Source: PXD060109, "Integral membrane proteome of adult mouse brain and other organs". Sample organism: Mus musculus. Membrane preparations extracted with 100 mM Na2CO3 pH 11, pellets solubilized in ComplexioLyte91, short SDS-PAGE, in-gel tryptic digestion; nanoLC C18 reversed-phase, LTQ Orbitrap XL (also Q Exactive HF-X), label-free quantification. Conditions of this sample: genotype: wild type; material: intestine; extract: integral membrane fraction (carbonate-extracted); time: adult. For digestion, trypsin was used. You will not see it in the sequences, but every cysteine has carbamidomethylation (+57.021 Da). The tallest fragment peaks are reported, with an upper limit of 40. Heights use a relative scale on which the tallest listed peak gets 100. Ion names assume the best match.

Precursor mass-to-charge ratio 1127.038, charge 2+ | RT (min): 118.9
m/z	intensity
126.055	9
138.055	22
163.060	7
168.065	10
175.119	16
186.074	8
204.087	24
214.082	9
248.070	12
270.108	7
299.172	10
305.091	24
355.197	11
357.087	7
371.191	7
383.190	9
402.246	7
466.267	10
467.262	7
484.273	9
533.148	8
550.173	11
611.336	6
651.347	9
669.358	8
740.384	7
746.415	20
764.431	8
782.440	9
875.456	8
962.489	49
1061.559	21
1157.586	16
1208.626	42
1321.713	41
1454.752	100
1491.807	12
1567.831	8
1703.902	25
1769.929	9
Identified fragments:
y1: 175.119
b2: 248.070
PDG internal: 270.108
b3: 305.091
PDGI internal: 383.190
y3: 402.246
b5-17: 533.148
b5: 550.173
y7: 746.415
y8: 875.456
y9: 962.489
y10: 1061.559
y11: 1208.626
y12: 1321.713
y14: 1491.807
y16: 1703.902
Best candidate: SCGMNPDGIIFVSEGSTVNLR
ID confidence: near certain, 99%
Modifications: only the fixed ones
Chemical formula: C94H153N27O33S2
Monoisotopic mass: 2252.0566 Da
Intensity explained: 48%
Bond coverage: 12 of 20
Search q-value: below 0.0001
Source protein: Metal transporter CNNM4 (Cnnm4, Q69ZF7)
Position in protein: 54-74
Probable second peptide in the scan: LGQSVTTIPTVGFNVETVTYK/2 at m/z 1127.60, with b3 299.172, y5 611.336, y6 740.384, y10 1157.586, y13 1454.752, y14 1567.831, y16 1769.929